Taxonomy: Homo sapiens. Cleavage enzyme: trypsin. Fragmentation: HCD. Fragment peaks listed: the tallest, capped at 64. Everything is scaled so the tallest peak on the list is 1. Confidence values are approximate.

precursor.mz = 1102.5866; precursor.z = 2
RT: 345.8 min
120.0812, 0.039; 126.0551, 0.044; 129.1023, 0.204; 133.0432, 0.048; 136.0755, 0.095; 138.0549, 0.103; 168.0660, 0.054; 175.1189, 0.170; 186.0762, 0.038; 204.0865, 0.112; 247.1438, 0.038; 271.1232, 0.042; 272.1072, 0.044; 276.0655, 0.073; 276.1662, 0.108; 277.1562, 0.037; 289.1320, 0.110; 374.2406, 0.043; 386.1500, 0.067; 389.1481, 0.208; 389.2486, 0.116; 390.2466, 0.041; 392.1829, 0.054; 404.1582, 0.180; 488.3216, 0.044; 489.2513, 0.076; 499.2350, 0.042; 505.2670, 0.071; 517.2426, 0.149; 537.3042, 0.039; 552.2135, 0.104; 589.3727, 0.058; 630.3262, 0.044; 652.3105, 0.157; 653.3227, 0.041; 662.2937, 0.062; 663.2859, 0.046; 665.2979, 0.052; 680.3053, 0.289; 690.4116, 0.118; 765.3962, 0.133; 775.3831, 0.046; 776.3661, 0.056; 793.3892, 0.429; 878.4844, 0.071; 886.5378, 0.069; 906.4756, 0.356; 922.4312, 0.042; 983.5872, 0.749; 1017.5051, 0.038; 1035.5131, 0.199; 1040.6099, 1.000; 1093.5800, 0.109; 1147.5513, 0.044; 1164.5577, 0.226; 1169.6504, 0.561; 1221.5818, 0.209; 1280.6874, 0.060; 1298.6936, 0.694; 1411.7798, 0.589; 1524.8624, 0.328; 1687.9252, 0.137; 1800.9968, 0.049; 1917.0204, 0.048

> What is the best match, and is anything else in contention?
{"KC[Carbamidomethyl]DLYLLEEGPPVTTVLTR": "secure, 99%"}

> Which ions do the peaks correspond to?
imm C(cam) (133.0432); imm Y (136.0755); y1 (175.1189); b2-H2O (271.1232); b2-NH3 (272.1072); internal C[Carbamidomethyl]D (276.0655); y2 (276.1662); internal LY (277.1562); b2 (289.1320); b3-H2O (386.1500); internal C[Carbamidomethyl]DL (389.1481); y3 (389.2486); internal DLY (392.1829); b3 (404.1582); y4 (488.3216); a4 (489.2513); b4-H2O (499.2350); internal DLYL (505.2670); b4 (517.2426); internal C[Carbamidomethyl]DLY (552.2135); a5 (652.3105); b5-H2O (662.2937); b5-NH3 (663.2859); b5 (680.3053); y6 (690.4116); a6 (765.3962); b6-H2O (775.3831); b6-NH3 (776.3661); b6 (793.3892); a7 (878.4844); y8 (886.5378); b7 (906.4756); y9 (983.5872); b8-H2O (1017.5051); b8 (1035.5131); y10 (1040.6099); precursor-H2O 2+ (1093.5800); b9 (1164.5577); y11 (1169.6504); b10 (1221.5818); y12-H2O (1280.6874); y12 (1298.6936); y13 (1411.7798); y14 (1524.8624); y15 (1687.9252); y16 (1800.9968)

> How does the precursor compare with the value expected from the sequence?
The expected m/z is 1102.5852, making the error +1.3 ppm.

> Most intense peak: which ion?
The peak at m/z 1040.6099 is y10: the last 10 residues (GPPVTTVLTR), charge 1+.

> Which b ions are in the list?
b2, b3, b4, b5, b6, b7, b8, b9 and b10.